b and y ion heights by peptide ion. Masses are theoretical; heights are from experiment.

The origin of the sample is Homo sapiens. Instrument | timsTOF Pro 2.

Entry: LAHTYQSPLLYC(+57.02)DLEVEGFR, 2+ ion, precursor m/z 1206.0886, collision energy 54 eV
423.235 : 100% [b4]
714.357 : 89% [b6]
801.389 : 44% [b7]
849.446 : 82% [y7]
1124.610 : 57% [b10]
1287.567 : 98% [y10]
1400.651 : 30% [y11]

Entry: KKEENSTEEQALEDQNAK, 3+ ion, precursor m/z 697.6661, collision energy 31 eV
332.193 : 45% [y3]
386.240 : 12% [b3]
460.251 : 47% [y4]
538.249 : 30% [b9(2+)]
575.278 : 44% [y5]
629.325 : 80% [b5]
637.797 : 90% [y11(2+)]
694.339 : 54% [b12(2+)]
704.321 : 39% [y6]
716.357 : 29% [b6]
758.860 : 47% [b13(2+)]
816.373 : 58% [b14(2+)]
817.405 : 100% [y7]
888.442 : 54% [y8]
937.424 : 37% [b16(2+)]
946.448 : 44% [b8]
972.943 : 47% [b17(2+)]
1016.501 : 41% [y9]
1145.543 : 16% [y10]
1203.549 : 27% [b10]

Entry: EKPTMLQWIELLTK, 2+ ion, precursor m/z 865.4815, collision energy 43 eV
456.245 : 76% [b4]
474.329 : 100% [y4]
587.286 : 32% [b5]
603.371 : 38% [y5]
716.455 : 58% [y6]
828.428 : 62% [b7]
902.535 : 44% [y7]
1030.593 : 61% [y8]
1472.818 : 29% [y12]
1482.802 : 35% [b12]

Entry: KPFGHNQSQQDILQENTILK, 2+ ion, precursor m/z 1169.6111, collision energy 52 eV
474.329 : 39% [y4]
588.372 : 58% [y5]
845.473 : 100% [y7]
896.437 : 84% [b8]
1493.750 : 53% [b13]

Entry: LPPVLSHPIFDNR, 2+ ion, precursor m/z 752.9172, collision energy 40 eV
211.144 : 45% [b2]
289.162 : 32% [y2]
308.197 : 64% [b3]
407.265 : 80% [b4]
520.349 : 38% [b5]
551.257 : 27% [y4]
607.381 : 39% [b6]
744.440 : 37% [b7]
761.394 : 92% [y6]
841.493 : 78% [b8]
898.453 : 46% [y7]
985.485 : 80% [y8]
1098.569 : 46% [y9]
1197.637 : 58% [y10]
1294.690 : 100% [y11]

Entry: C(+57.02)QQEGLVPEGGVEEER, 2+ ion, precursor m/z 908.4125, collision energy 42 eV
417.155 : 30% [b3]
546.198 : 41% [b4]
603.219 : 32% [b5]
661.315 : 12% [y5]
716.303 : 60% [b6]
718.337 : 28% [y6]
775.358 : 21% [y7]
815.372 : 62% [b7]
904.401 : 11% [y8]
1001.453 : 100% [y9]
1100.522 : 23% [y10]
1254.578 : 13% [b12]
1270.627 : 26% [y12]

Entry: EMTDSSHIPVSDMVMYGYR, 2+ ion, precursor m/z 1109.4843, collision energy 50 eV
477.165 : 47% [b4]
788.288 : 100% [b7]
901.372 : 54% [b8]
919.416 : 67% [y7]
1097.493 : 36% [b10]
1121.475 : 20% [y9]
1220.544 : 21% [y10]
1317.597 : 71% [y11]

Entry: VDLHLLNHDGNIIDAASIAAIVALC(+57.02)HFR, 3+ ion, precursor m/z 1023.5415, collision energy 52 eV
328.187 : 37% [b3]
465.246 : 45% [b4]
508.279 : 62% [y8(2+)]
578.330 : 45% [b5]
614.807 : 37% [b11(2+)]
619.277 : 53% [y4]
635.858 : 51% [y11(2+)]
671.349 : 39% [b12(2+)]
691.414 : 53% [b6]
727.891 : 100% [b13(2+)]
732.361 : 50% [y5]
785.405 : 50% [b14(2+)]
803.398 : 49% [y6]
820.923 : 65% [b15(2+)]
856.442 : 56% [b16(2+)]
899.958 : 83% [b17(2+)]
902.466 : 32% [y7]
992.018 : 76% [b19(2+)]
1015.551 : 22% [y8]
1086.588 : 42% [y9]
1157.625 : 19% [y10]
1228.607 : 34% [b11]
1246.147 : 12% [y23(2+)]
1341.691 : 38% [b12]

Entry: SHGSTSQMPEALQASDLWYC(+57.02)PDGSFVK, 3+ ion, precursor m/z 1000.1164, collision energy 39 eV
536.742 : 30% [y9(2+)]
557.235 : 54% [b11(2+)]
613.777 : 53% [b12(2+)]
629.782 : 66% [y10(2+)]
652.330 : 47% [y6]
677.806 : 70% [b13(2+)]
685.290 : 52% [b7]
686.324 : 69% [y11(2+)]
713.325 : 57% [b14(2+)]
749.383 : 100% [y7]
756.841 : 62% [b15(2+)]
814.354 : 53% [b16(2+)]
816.331 : 58% [b8]
870.896 : 62% [b17(2+)]
909.413 : 34% [y8]
943.443 : 24% [y16(2+)]
963.936 : 89% [b18(2+)]
1045.468 : 39% [b19(2+)]
1072.477 : 35% [y9]
1113.463 : 23% [b11]
1125.483 : 52% [b20(2+)]
1226.547 : 41% [b12]
1258.556 : 27% [y10]
1371.640 : 18% [y11]
1426.618 : 41% [b26(2+)]
1486.667 : 65% [y12]
1573.699 : 27% [y13]

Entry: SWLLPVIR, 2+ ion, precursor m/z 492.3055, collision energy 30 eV
274.119 : 36% [b2]
288.203 : 30% [y2]
387.203 : 15% [b3]
387.271 : 18% [y3]
484.324 : 91% [y4]
597.408 : 80% [y5]
710.492 : 100% [y6]